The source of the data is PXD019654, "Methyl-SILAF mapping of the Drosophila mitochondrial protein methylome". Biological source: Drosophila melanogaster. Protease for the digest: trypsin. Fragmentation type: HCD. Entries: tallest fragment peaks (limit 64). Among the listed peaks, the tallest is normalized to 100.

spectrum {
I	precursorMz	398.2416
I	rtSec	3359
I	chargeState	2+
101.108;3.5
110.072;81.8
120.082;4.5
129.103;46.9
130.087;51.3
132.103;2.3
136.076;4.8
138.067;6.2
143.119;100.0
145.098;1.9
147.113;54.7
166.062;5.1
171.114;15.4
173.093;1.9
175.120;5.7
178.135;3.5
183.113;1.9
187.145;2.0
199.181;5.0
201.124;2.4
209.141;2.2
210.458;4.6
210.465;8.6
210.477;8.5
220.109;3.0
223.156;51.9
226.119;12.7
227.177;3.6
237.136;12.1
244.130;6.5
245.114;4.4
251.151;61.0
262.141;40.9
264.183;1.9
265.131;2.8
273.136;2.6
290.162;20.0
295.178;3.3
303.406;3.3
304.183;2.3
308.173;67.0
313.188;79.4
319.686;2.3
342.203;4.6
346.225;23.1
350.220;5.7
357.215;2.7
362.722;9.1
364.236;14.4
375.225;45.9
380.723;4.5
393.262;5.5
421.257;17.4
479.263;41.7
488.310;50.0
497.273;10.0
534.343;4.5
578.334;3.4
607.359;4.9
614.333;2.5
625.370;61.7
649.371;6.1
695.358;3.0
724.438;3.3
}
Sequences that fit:
- AVHILDK, 0.99
PTMs: none
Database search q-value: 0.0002
Observed mass: 794.469 Da
Residues the ladder does not order: none
Interpreted peaks: 101.11 immonium K | 110.07 immonium H | 129.10 y1-18 | 130.09 y1-17 | 143.12 a2 | 147.11 y1 | 171.11 b2 | 199.18 internal IL-28 | 209.14 internal VH-28 | 223.16 internal HI-28 | 227.18 internal IL | 237.14 internal VH | 244.13 y2-18 | 245.11 y2-17 | 251.15 internal HI | 262.14 y2 | 290.16 b3-18 | 304.18 y5-18^2 | 308.17 b3 | 313.19 y5^2 | 342.20 internal ILD | 350.22 internal VHI | 357.22 y3-18 | 362.72 y6^2 | 364.24 internal HIL | 375.23 y3 | 393.26 a4 | 421.26 b4 | 479.26 internal HILD | 488.31 y4 | 534.34 b5 | 607.36 y5-18 | 625.37 y5 | 649.37 b6 | 724.44 y6